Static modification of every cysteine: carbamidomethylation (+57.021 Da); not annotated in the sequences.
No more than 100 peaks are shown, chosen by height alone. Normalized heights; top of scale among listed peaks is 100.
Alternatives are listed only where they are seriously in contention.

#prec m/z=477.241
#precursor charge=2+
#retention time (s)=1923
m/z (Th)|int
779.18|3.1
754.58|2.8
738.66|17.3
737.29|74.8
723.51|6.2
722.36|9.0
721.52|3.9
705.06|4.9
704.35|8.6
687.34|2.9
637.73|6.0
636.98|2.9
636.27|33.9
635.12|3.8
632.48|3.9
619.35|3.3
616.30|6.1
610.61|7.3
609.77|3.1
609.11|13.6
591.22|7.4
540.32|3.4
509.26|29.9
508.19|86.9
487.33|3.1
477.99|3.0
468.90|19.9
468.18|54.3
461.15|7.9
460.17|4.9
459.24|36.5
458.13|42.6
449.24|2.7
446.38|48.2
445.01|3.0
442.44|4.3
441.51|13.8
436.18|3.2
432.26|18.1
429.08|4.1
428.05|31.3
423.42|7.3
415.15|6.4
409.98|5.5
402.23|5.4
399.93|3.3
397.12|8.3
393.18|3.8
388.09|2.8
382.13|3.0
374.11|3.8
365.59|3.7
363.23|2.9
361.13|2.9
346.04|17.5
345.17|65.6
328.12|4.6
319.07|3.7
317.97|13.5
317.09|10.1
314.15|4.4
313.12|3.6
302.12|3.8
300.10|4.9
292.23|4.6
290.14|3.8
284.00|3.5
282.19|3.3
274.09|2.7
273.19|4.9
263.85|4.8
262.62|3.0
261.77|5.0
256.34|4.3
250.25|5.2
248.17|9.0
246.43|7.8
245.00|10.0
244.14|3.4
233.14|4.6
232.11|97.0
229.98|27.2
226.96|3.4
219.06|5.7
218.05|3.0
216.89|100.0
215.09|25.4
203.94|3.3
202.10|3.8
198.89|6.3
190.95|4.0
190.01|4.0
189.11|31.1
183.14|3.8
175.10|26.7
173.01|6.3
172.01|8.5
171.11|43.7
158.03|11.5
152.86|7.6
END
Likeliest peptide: TDTQYIGR, very strong
Molecular formula: C40H64N12O15 | Matched intensity: 55% | Bonds covered: 6 of 7 | Order taken from the database: T1-D2
Peak annotations:
158.03 y1-17
175.10 y1
189.11 a2
215.09 y2-17
216.89 b2
232.11 y2
290.14 a3
300.10 b3-18
317.97 b3
345.17 y3
428.05 b4-18
468.18 precursor-18^2
508.19 y4
509.26 y4 13C
591.22 b5-18
609.11 b5
636.27 y5
704.35 b6-18
722.36 b6
737.29 y6
779.18 b7

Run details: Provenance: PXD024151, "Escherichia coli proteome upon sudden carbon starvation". Sample source (organism): Escherichia coli. Recorded for this sample: material: cells. Digestion: trypsin. The mass spectrometer used was LTQ Orbitrap Elite, with CID as the fragmentation method. Fragment tolerance: 0.5 m/z.